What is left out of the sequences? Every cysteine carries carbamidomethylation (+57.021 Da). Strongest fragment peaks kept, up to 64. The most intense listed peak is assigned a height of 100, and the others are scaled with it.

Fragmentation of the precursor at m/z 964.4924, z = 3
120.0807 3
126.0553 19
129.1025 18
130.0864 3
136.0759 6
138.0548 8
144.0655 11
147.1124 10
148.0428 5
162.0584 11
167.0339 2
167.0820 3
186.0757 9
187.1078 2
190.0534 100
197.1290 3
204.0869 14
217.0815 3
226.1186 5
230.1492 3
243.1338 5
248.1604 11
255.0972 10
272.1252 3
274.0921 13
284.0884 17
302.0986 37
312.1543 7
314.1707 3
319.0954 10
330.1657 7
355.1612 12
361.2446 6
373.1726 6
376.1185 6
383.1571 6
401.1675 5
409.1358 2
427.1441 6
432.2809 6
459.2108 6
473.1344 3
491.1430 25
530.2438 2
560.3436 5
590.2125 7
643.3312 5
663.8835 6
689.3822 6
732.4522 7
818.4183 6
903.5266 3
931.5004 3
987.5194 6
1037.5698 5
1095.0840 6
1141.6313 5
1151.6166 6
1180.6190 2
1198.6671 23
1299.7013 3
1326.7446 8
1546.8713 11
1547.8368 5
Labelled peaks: 147.1124 = y1 | 248.1604 = y2 | 361.2446 = y3 | 432.2809 = y4 | 560.3436 = y5 | 689.3822 = y6 | 818.4183 = y7 | 931.5004 = y8 | 1141.6313 = y10 | 1198.6671 = y11 | 1326.7446 = y12 | 663.8835 = y12++ | 1037.5698 = y19++ | 1095.0840 = y20++ | 1151.6166 = y21++ | 190.0534 = b1 | 319.0954 = b2 | 376.1185 = b3 | 491.1430 = b4 | 590.2125 = b5 | 129.1025 = y1-H2O | 130.0864 = y1-NH3 | 230.1492 = y2-H2O | 255.0972 = b2-CH4SO | 427.1441 = b4-CH4SO | 473.1344 = b4-H2O | 162.0584 = a1 | 217.0815 = DT internal | 243.1338 = LE internal | 272.1252 = GDV internal | 284.0884 = EGD-H2O internal | 302.0986 = EGD internal | 312.1543 = LDT-H2O internal | 314.1707 = LEA internal | 330.1657 = LDT internal | 401.1675 = EGDV internal | 459.2108 = DTLE internal | 136.0759 = immonium Y
Possible identities:
1. [Acetyl]-M[Oxidation]EGDVLDTLEALGYKGPLLEEQALTK	firm
Modified residues: acetylation on the N-terminus and oxidation on M1; Molecular formula: C127H207N29O45S; Calculated monoisotopic mass: 2890.4522 Da; Precursor mass error: +1.1 ppm; Matched intensity: 71%; Protein match: Protein FAM98B (FAM98B, Q52LJ0); Residues whose order the peaks leave open: T8-Y14, P17-L18

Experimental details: The sample derives from Homo sapiens. Sample conditions: strain: SW480; material: cells; health: colon carcinoma; treatment: KP1339; extract: cytoplasmic fraction; method: Q Exactive shotgun proteomics. Note that fragmentation was by HCD.